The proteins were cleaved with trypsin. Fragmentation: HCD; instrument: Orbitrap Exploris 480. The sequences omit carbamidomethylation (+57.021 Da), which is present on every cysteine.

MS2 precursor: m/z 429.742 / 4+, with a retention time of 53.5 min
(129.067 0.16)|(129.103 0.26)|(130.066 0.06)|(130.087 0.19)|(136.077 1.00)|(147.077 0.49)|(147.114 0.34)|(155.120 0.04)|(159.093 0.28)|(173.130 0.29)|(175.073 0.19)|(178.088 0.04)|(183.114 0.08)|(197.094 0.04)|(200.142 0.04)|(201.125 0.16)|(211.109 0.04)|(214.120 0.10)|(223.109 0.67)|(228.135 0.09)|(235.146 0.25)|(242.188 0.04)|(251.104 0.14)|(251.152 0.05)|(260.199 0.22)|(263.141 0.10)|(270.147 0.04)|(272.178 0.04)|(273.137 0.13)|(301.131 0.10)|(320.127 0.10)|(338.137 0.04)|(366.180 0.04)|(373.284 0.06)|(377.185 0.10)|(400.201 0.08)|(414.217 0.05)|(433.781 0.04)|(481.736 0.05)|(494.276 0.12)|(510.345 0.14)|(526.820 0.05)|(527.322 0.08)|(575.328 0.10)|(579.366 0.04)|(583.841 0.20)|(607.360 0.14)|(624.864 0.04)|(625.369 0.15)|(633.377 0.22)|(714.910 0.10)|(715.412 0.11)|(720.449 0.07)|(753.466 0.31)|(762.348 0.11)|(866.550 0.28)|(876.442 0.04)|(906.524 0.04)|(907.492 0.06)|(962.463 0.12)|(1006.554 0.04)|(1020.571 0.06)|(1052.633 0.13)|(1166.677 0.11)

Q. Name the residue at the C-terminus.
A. Lysine (K)

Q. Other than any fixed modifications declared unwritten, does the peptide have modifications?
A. No, none.

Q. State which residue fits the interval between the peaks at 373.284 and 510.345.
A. The two peaks differ by 137.061; this matches histidine (H), residue mass 137.059.

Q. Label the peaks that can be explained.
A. [(129.103, "y1-18"), (130.087, "y1-17"), (136.077, "imm Y"), (147.077, "int(SS-28)"), (147.114, "y1"), (159.093, "imm W"), (173.130, "a2"), (175.073, "int(SS)"), (183.114, "b2-18"), (201.125, "b2"), (214.120, "int(VN)"), (223.109, "int(SY-28)"), (235.146, "int(YV-28)"), (242.188, "y2-18"), (251.104, "int(SY)"), (251.152, "int(HL)"), (260.199, "y2"), (263.141, "int(YV)"), (270.147, "b3-18"), (273.137, "int(NW-28)"), (301.131, "int(NW)"), (320.127, "int(SSY-18)"), (338.137, "int(SSY)"), (366.180, "int(DHL)"), (373.284, "y3"), (377.185, "int(YVN)"), (400.201, "int(VNW)"), (414.217, "int(NWI)"), (433.781, "y7^2+"), (494.276, "int(IKDH)"), (510.345, "y4"), (526.820, "y8^2+"), (575.328, "y9-17^2+"), (583.841, "y9^2+"), (607.360, "y5-18"), (624.864, "y10-17^2+"), (625.369, "y5"), (633.377, "y10^2+"), (714.910, "y11^2+"), (715.412, "y11^2+ isotope"), (753.466, "y6"), (866.550, "y7"), (1052.633, "y8"), (1166.677, "y9")]

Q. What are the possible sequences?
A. ISSYVNWIKDHLIK (confidence 99%)

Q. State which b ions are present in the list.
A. b2.

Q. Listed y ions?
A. y1, y2, y3, y4, y5, y6, y7, y8, y9, y10 and y11.

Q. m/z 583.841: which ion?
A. m/z 583.841 represents y9^2+, namely the last 9 residues (NWIKDHLIK), charge 2+.

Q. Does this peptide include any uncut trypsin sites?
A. Missed sites: 1, after K9.